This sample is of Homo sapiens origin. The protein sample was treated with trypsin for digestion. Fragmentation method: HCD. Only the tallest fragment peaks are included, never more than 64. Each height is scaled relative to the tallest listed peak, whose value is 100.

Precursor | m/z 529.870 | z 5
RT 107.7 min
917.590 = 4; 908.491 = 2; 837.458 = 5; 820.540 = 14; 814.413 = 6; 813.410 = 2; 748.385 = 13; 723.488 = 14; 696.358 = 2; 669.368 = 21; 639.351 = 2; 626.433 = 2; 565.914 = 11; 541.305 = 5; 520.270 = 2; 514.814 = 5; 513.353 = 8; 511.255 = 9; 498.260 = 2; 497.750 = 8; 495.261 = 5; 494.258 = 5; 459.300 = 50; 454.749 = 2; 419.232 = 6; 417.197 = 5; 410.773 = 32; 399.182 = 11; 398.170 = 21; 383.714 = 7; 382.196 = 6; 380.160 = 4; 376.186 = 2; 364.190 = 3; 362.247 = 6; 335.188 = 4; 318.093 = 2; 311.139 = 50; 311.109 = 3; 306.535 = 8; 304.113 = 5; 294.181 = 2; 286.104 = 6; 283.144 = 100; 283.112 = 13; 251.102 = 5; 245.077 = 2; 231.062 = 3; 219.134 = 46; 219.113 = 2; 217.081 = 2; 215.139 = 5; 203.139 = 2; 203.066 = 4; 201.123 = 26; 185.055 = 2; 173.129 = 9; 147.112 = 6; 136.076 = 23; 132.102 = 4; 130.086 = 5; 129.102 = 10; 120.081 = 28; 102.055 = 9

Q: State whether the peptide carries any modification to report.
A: No modifications to list.

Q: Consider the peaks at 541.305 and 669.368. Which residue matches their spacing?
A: Peak-to-peak difference 128.063; matches glutamine (Q), residue mass 128.059.

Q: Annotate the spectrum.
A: y1 = 147.112; y4 = 513.353; y5 = 626.433; y6 = 723.488; y6²⁺ = 362.247; y7 = 820.540; y7²⁺ = 410.773; y8 = 917.590; y8²⁺ = 459.300; y8³⁺ = 306.535; y12²⁺ = 696.358; b5 = 541.305; b6 = 669.368; b6²⁺ = 335.188; b7²⁺ = 383.714; b8 = 837.458; b8²⁺ = 419.232; b9 = 908.491; b9²⁺ = 454.749; y1-H2O = 129.102; y1-NH3 = 130.086; y9-H2O²⁺ = 514.814; internal DSD = 318.093; imm. E = 102.055

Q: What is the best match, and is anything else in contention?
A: IVRGDQPAASGDSDDDEPPPLPRLK
ID confidence: secure, 99%

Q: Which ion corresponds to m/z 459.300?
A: m/z 459.300 = y8²⁺; the last 8 residues (PPPLPRLK), charge 2+.

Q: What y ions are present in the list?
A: y1, y4, y5, y6, y7, y8 and y12.

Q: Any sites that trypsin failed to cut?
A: 2 altogether: after R3 and R23.